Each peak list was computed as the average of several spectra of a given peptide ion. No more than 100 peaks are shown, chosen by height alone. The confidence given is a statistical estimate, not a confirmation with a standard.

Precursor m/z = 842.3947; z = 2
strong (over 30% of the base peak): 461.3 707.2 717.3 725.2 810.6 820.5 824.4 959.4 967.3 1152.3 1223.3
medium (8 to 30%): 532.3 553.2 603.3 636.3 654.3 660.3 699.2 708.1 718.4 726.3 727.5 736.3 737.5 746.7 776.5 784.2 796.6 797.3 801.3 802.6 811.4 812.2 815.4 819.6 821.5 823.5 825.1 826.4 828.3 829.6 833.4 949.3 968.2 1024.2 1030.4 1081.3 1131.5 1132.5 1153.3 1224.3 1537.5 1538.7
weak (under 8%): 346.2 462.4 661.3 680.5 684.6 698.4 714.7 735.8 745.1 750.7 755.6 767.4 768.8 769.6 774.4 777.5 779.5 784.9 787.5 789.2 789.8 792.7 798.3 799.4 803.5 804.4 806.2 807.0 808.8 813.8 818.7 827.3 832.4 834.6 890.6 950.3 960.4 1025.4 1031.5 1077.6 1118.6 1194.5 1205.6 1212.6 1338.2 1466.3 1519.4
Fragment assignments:
346.2,y3
461.3,y4
532.3,y5
603.3,y6
660.3,y7
717.3,y8
959.4,y10
1030.4,y11
1131.5,y12
736.3,y16^2
553.2,b6
654.3,b7
725.2,b8
967.3,b10
1024.2,b11
1081.3,b12
1152.3,b13
1223.3,b14
1537.5,b17
828.3,y9-H2O
636.3,b7-H2O
707.2,b8-H2O
949.3,b10-H2O
1205.6,b14-H2O
833.4,p-H2O^2
462.4,y4 iso1
661.3,y7 iso1
718.4,y8 iso1
726.3,b8 iso1
960.4,y10 iso1
968.2,b10 iso1
1031.5,y11 iso1
1132.5,y12 iso1
1153.3,b13 iso1
1224.3,b14 iso1
1538.7,b17 iso1
Top candidate: Q[Gln->pyro-Glu]TGPGETALEGGAADQAK
Confidence in the match: near certain, 99%
Modifications: cyclisation to pyroglutamate on Q1; Molecular formula: C69H110N20O29; Calculated monoisotopic mass: 1682.7748 Da; Order taken from the database: Q1-T2, G3-E6, L9-E10, Q16-A17

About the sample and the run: The analysed material came from Rattus norvegicus. MS2 fragmentation method: CID. MS2 resolution: low (0.5 m/z tolerance).